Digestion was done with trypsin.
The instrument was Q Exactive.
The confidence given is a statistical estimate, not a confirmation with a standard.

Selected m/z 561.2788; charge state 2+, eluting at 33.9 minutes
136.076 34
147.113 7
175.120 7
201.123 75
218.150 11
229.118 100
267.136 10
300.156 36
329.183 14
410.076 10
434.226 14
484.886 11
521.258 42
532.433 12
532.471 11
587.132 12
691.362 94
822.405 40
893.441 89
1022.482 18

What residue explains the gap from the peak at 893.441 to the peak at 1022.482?
A gap of 129.041 fits glutamate (E), residue mass 129.043.

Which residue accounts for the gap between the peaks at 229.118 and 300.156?
A gap of 71.038 fits alanine (A), residue mass 71.037.

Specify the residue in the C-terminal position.
That is lysine (K).

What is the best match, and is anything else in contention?
VEAMGISSEAK
Confidence: 0.99
Also possible: -

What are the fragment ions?
y1	147.113
y2	218.150
y4	434.226
y5	521.258
y7	691.362
y8	822.405
y9	893.441
y10	1022.482
b2	229.118
b3	300.156
y3-H2O	329.183
a2	201.123

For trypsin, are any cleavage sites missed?
None.

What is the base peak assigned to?
That peak, m/z 229.118, is b2: the first 2 residues (VE), charge 1+.